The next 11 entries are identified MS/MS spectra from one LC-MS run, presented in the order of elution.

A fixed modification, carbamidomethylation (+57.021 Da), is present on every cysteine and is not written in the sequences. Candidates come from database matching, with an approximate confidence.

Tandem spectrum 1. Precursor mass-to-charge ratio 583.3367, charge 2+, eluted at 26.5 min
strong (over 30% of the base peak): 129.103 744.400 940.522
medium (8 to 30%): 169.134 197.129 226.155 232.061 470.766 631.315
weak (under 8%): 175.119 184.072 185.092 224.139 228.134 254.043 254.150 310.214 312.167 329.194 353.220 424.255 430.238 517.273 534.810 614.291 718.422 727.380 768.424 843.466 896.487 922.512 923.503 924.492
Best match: PKPVINSTPGR (confidence 99%)
Ions assigned: 169.134 (internal-PV-CO) | 175.119 (y1) | 197.129 (internal-PV) | 226.155 (b2) | 228.134 (internal-IN) | 310.214 (internal-PVI) | 312.167 (y3-NH3) | 329.194 (y3) | 424.255 (internal-PVIN) | 430.238 (y4) | 470.766 (y9(2+)) | 517.273 (y5) | 534.810 (y10(2+)) | 614.291 (y6-NH3) | 631.315 (y6) | 718.422 (b7-H2O) | 727.380 (y7-NH3) | 744.400 (y7) | 843.466 (y8) | 922.512 (y9-H2O) | 923.503 (y9-NH3) | 940.522 (y9)

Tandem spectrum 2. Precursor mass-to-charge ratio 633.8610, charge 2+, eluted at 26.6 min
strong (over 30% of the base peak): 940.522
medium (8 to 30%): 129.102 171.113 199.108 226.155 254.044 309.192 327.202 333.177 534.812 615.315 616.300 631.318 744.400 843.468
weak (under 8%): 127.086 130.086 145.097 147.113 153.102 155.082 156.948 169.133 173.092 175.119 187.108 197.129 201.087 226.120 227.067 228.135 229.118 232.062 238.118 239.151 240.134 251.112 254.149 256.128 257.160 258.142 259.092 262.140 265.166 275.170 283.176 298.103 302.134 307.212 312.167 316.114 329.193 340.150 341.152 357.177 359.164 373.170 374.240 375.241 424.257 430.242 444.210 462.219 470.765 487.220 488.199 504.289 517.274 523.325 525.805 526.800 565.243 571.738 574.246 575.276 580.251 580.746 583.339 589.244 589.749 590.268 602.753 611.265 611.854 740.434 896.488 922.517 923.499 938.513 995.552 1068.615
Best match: TPKPVINSTPGR (confidence 99%)
Ions assigned: 127.086 (internal-PG-CO) | 155.082 (internal-PG) | 169.133 (internal-PV-CO) | 171.113 (a2) | 175.119 (y1) | 197.129 (internal-PV) | 199.108 (b2) | 226.155 (internal-PK) | 228.135 (internal-IN) | 238.118 (internal-TPG-H2O) | 256.128 (internal-TPG) | 309.192 (b3-H2O) | 312.167 (y3-NH3) | 327.202 (b3) | 329.193 (y3) | 424.257 (b4) | 430.242 (y4) | 470.765 (y9(2+)) | 517.274 (y5) | 523.325 (b5) | 525.805 (y10-H2O(2+)) | 534.812 (y10(2+)) | 583.339 (y11(2+)) | 631.318 (y6) | 744.400 (y7) | 843.468 (y8) | 922.517 (y9-H2O) | 923.499 (y9-NH3) | 940.522 (y9) | 1068.615 (y10)

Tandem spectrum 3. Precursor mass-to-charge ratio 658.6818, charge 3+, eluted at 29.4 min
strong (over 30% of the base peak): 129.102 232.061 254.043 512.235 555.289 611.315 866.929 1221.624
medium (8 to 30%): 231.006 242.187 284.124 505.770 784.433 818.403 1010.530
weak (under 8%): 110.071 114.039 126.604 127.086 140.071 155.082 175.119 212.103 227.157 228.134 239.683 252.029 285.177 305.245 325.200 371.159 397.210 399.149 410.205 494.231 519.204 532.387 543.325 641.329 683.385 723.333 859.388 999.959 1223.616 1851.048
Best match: LKPGEIDPNPETKPARPD (confidence 90%)
Ions assigned: 242.187 (b2) | 284.124 (internal-PGE) | 325.200 (internal-PAR) | 397.210 (internal-PGEI) | 505.770 (y9(2+)) | 512.235 (internal-PGEID) | 555.289 (y5) | 611.315 (y11(2+)) | 683.385 (y6) | 784.433 (y7) | 818.403 (y15(2+)) | 866.929 (y16(2+)) | 1010.530 (y9) | 1221.624 (y11)

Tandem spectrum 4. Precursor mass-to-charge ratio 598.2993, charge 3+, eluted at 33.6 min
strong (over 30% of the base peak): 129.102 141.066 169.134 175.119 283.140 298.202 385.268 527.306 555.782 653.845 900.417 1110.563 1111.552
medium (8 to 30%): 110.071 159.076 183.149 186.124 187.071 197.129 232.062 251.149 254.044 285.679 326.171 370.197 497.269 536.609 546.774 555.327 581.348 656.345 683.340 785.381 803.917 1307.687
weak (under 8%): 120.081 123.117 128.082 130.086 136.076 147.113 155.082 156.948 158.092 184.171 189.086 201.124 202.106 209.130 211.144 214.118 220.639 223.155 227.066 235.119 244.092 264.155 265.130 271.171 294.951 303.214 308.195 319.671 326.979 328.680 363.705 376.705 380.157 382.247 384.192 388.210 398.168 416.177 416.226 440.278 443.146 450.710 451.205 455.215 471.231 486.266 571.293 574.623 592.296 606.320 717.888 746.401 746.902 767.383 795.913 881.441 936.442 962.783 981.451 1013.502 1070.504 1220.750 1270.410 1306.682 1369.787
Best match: ADN[Deamidated]GKPVPLDEESHKR (confidence 99%)
Ions assigned: 110.071 (immonium H) | 158.092 (y1-NH3) | 159.076 (a2) | 169.134 (internal-PV-CO) | 175.119 (y1) | 183.149 (internal-PL-CO) | 186.124 (internal-GK) | 187.071 (b2) | 197.129 (internal-PV) | 211.144 (internal-PL) | 220.639 (y3(2+)) | 264.155 (y4(2+)) | 303.214 (y2) | 319.671 (y5-H2O(2+)) | 326.171 (internal-PLD) | 328.680 (y5(2+)) | 382.247 (internal-GKPV) | 384.192 (y6-H2O(2+)) | 416.177 (internal-DN[Deamidated]GK) | 440.278 (y3) | 450.710 (y7(2+)) | 455.215 (internal-PLDE) | 527.306 (y4) | 546.774 (y9-H2O(2+)) | 555.782 (y9(2+)) | 574.623 (y15(3+)) | 592.296 (precursor-H2O(3+)) | 653.845 (y11(2+)) | 656.345 (y5) | 683.340 (b7) | 717.888 (y12(2+)) | 746.401 (y13(2+)) | 746.902 (y13(2+) iso1) | 767.383 (y6-H2O) | 785.381 (y6) | 803.917 (y14(2+)) | 900.417 (y7) | 1013.502 (y8) | 1110.563 (y9) | 1306.682 (y11)

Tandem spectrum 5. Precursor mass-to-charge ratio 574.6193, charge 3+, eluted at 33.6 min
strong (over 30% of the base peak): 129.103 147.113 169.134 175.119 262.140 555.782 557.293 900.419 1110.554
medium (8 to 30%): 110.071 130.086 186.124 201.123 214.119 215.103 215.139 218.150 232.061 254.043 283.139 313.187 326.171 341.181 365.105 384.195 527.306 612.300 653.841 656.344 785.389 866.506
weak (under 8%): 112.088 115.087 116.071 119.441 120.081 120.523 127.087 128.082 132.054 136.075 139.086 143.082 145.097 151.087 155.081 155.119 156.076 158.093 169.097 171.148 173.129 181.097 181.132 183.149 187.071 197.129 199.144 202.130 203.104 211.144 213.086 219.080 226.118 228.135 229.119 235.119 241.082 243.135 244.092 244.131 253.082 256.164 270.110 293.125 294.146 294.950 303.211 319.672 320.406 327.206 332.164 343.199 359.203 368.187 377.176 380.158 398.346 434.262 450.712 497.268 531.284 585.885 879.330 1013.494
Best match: DN[Deamidated]GKPVPLDEESHKR (confidence 99%)
Ions assigned: 110.071 (immonium H) | 112.088 (immonium R-NH3) | 158.093 (y1-NH3) | 175.119 (y1) | 303.211 (y2) | 319.672 (y5-H2O(2+)) | 326.171 (internal-PLD) | 384.195 (y6-H2O(2+)) | 450.712 (y7(2+)) | 527.306 (y4) | 555.782 (y9(2+)) | 612.300 (b6) | 653.841 (y11(2+)) | 656.344 (y5) | 785.389 (y6) | 900.419 (y7) | 1013.494 (y8) | 1110.554 (y9)

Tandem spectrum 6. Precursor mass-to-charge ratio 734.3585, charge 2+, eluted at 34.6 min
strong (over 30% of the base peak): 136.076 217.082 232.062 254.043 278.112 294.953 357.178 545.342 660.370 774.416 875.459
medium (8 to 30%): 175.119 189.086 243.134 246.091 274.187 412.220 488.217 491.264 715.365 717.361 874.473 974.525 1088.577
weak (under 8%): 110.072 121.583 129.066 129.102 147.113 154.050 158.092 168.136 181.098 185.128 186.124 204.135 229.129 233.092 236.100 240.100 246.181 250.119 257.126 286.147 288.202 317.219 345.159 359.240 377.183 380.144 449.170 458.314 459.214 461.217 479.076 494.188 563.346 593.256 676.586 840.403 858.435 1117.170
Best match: SEYNVTNN[Deamidated]SVALR (confidence 99%)
Ions assigned: 136.076 (immonium Y) | 158.092 (y1-NH3) | 175.119 (y1) | 185.128 (internal-AL) | 189.086 (a2) | 217.082 (b2) | 250.119 (internal-YN-CO) | 278.112 (internal-YN) | 288.202 (y2) | 359.240 (y3) | 377.183 (internal-YNV) | 380.144 (b3) | 458.314 (y4) | 494.188 (b4) | 545.342 (y5) | 593.256 (b5) | 660.370 (y6) | 774.416 (y7) | 858.435 (y8-NH3) | 875.459 (y8) | 974.525 (y9) | 1088.577 (y10)

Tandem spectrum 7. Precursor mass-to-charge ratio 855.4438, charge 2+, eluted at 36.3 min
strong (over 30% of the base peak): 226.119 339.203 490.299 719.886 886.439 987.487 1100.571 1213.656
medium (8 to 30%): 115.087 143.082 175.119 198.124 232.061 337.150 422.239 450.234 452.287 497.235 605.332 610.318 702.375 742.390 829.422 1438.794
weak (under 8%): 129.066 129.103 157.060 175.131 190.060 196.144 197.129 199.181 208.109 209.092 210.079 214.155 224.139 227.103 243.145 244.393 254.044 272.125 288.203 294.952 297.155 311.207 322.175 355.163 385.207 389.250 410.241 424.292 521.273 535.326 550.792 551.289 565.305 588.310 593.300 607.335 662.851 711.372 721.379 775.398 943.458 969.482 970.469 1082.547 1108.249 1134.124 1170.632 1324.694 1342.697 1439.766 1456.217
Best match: AAEPQIITGSHDTTIR (confidence 99%)
Ions assigned: 115.087 (a2) | 143.082 (b2) | 175.119 (y1) | 198.124 (internal-PQ-CO) | 209.092 (internal-EP-H2O) | 226.119 (internal-PQ) | 227.103 (internal-EP) | 272.125 (b3) | 288.203 (y2) | 337.150 (internal-EPQ-H2O) | 339.203 (internal-PQI) | 355.163 (internal-EPQ) | 389.250 (y3) | 452.287 (internal-PQII) | 490.299 (y4) | 497.235 (b5) | 550.792 (y10(2+)) | 551.289 (y10(2+) iso1) | 593.300 (b6-NH3) | 605.332 (y5) | 607.335 (y11(2+)) | 610.318 (b6) | 662.851 (y12-NH3(2+)) | 711.372 (y13-NH3(2+)) | 719.886 (y13(2+)) | 742.390 (y6) | 775.398 (y14-H2O(2+)) | 829.422 (y7) | 886.439 (y8) | 969.482 (y9-H2O) | 970.469 (y9-NH3) | 987.487 (y9) | 1082.547 (y10-H2O) | 1100.571 (y10) | 1213.656 (y11) | 1324.694 (y12-NH3)

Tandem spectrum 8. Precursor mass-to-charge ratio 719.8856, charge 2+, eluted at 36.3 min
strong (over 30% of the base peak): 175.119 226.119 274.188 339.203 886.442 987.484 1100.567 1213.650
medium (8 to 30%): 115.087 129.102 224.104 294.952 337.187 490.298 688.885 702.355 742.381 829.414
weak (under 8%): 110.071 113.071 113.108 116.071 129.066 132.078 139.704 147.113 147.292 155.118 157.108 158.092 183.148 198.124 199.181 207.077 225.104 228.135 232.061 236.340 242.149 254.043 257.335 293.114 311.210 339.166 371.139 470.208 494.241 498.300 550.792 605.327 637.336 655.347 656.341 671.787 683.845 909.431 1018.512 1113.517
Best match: PQIITGSHDTTIR (confidence 99%)
Ions assigned: 110.071 (immonium H) | 157.108 (y1-H2O) | 158.092 (y1-NH3) | 175.119 (y1) | 198.124 (a2) | 226.119 (b2) | 242.149 (internal-QI) | 311.210 (a3) | 339.203 (b3) | 490.298 (y4) | 494.241 (y9(2+)) | 550.792 (y10(2+)) | 605.327 (y5) | 742.381 (y6) | 829.414 (y7) | 886.442 (y8) | 987.484 (y9) | 1100.567 (y10) | 1213.650 (y11)

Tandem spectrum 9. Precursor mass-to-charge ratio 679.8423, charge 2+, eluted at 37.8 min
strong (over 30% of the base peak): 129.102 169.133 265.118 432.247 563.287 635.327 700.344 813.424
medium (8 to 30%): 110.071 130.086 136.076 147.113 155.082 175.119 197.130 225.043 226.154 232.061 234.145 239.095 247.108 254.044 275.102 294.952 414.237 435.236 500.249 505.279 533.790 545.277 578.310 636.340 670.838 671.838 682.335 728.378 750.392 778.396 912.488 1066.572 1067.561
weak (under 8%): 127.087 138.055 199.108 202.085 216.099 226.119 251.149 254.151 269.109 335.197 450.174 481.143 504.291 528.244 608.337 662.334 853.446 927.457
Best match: EYGPVLHMPTSK (confidence 99%)
Ions assigned: 110.071 (immonium H) | 127.087 (internal-GP-CO) | 129.102 (y1-H2O) | 130.086 (y1-NH3) | 136.076 (immonium Y) | 147.113 (y1) | 155.082 (internal-GP) | 169.133 (internal-PV-CO) | 197.130 (internal-PV) | 199.108 (internal-PT) | 234.145 (y2) | 251.149 (internal-LH) | 254.151 (internal-GPV) | 265.118 (a2) | 269.109 (internal-HM) | 275.102 (b2-H2O) | 335.197 (y3) | 414.237 (y4-H2O) | 432.247 (y4) | 505.279 (y9(2+)) | 528.244 (b5-H2O) | 533.790 (y10(2+)) | 545.277 (y5-H2O) | 563.287 (y5) | 578.310 (internal-PVLHM) | 670.838 (precursor-H2O(2+)) | 682.335 (y6-H2O) | 700.344 (y6) | 778.396 (b7-H2O) | 813.424 (y7) | 1066.572 (y10)

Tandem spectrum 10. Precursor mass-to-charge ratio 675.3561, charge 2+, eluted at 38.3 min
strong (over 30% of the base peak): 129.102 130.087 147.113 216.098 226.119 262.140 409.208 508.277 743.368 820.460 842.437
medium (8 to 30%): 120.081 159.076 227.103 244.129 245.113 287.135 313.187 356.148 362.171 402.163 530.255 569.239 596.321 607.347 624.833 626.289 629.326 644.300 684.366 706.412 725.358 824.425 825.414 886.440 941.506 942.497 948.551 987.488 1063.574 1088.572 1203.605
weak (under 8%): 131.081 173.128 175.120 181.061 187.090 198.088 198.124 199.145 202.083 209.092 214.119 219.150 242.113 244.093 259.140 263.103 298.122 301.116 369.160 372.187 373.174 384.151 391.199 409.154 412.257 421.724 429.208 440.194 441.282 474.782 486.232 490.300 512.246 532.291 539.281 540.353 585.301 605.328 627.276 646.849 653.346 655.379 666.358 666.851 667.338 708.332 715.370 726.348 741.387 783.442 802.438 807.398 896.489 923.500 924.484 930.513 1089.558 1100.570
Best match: TGGADKNVVVFDK (confidence 99%)
Ions assigned: 120.081 (immonium F) | 129.102 (y1-H2O) | 130.087 (y1-NH3) | 131.081 (a2) | 147.113 (y1) | 159.076 (b2) | 198.088 (b3-H2O) | 199.145 (internal-VV) | 214.119 (internal-NV) | 216.098 (b3) | 244.093 (internal-GAD) | 244.129 (y2-H2O) | 245.113 (y2-NH3) | 259.140 (a4) | 262.140 (y2) | 263.103 (internal-FD) | 287.135 (b4) | 301.116 (internal-GGAD) | 313.187 (internal-NVV) | 362.171 (internal-VFD) | 372.187 (b8(2+)) | 384.151 (b5-H2O) | 391.199 (y3-H2O) | 402.163 (b5) | 409.208 (y3) | 412.257 (internal-NVVV) | 421.724 (b9(2+)) | 429.208 (internal-ADKN) | 441.282 (internal-KNVV) | 474.782 (y8(2+)) | 508.277 (y4) | 512.246 (b6-H2O) | 530.255 (b6) | 532.291 (y9(2+)) | 596.321 (y11(2+)) | 607.347 (y5) | 624.833 (y12(2+)) | 626.289 (b7-H2O) | 627.276 (b7-NH3) | 644.300 (b7) | 666.358 (precursor-H2O(2+)) | 706.412 (y6) | 715.370 (a8) | 725.358 (b8-H2O) | 726.348 (b8-NH3) | 743.368 (b8) | 820.460 (y7) | 824.425 (b9-H2O) | 825.414 (b9-NH3) | 842.437 (b9) | 923.500 (b10-H2O) | 924.484 (b10-NH3) | 941.506 (b10) | 948.551 (y8) | 1063.574 (y9) | 1088.572 (b11) | 1203.605 (b12)

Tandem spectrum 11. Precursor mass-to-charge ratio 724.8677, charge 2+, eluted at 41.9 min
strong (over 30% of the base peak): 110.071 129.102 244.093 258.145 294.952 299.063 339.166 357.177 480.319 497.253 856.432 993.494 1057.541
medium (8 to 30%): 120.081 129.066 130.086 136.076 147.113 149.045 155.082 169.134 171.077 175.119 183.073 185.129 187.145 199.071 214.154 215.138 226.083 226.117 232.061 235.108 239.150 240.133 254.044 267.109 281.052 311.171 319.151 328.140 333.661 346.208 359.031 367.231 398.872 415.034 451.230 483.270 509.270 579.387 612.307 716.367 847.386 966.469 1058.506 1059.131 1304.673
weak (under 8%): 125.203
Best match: ENLVHMIEHAQK (confidence 99%)
Ions assigned: 110.071 (immonium H) | 129.102 (y1-H2O) | 130.086 (y1-NH3) | 147.113 (y1) | 226.083 (b2-H2O) | 244.093 (b2) | 258.145 (y2-NH3) | 267.109 (internal-EH) | 339.166 (b3-H2O) | 346.208 (y3) | 357.177 (b3) | 451.230 (internal-IEHA) | 483.270 (y4) | 497.253 (y8(2+)) | 612.307 (y5) | 856.432 (y7) | 966.469 (b8) | 993.494 (y8)

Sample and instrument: Sample from Homo sapiens. Ion dissociation was performed by HCD.